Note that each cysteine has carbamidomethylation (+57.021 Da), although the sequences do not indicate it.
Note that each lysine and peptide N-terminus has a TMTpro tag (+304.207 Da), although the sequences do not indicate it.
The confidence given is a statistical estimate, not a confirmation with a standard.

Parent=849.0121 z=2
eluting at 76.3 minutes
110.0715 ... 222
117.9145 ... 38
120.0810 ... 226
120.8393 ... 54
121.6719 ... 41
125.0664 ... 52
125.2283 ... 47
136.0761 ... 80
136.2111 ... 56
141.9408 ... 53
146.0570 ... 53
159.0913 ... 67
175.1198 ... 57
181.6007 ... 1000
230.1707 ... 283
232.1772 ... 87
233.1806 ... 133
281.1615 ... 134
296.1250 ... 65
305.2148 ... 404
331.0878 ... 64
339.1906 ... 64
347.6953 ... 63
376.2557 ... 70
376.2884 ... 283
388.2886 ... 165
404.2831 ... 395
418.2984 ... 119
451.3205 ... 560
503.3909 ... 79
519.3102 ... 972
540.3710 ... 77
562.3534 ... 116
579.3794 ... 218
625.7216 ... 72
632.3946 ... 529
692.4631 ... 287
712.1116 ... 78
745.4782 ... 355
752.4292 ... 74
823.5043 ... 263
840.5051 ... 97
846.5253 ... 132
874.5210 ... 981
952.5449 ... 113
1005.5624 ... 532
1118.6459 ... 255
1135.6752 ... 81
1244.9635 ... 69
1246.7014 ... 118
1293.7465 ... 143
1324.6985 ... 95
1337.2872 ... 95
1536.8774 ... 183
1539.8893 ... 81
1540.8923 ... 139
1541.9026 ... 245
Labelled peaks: whole tag 305.2148; a1 376.2884; b1 404.2831; y1 451.3205; b2 519.3102; y2-NH3 562.3534; y2 579.3794; b3 632.3946; y3 692.4631; b4 745.4782; y4 823.5043; prec-NH3++ 840.5051; a5 846.5253; b5 874.5210; y5 952.5449; b6 1005.5624; b7 1118.6459; b8 1246.7014; y8 1293.7465
Top candidate: VDILEMLQK, confident
PTMs: only the fixed ones
Molecular formula: C64[13C]14H135N13[15N]4O21S
Calculated mass: 1696.0090 Da
Precursor error: +0.4 ppm
Share of listed intensity explained: 59%
Backbone bonds with an ion: 8 of 8
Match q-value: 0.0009
Source protein: Eukaryotic translation initiation factor 4E transporter (Eif4enif1, Q9EST3)
Residues: 395-403
Species: Mus musculus
Neutral mass: 1696.010 Da
Stretches of unproven order: none

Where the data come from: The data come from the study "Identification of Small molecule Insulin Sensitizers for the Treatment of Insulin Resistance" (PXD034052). The sample was obtained from Mus musculus. Sample details: multiplex: pooled TMTpro-16plex channels of mixed experimental conditions. The digestion used trypsin. MS2 spectra: HCD, acquired on Orbitrap Eclipse.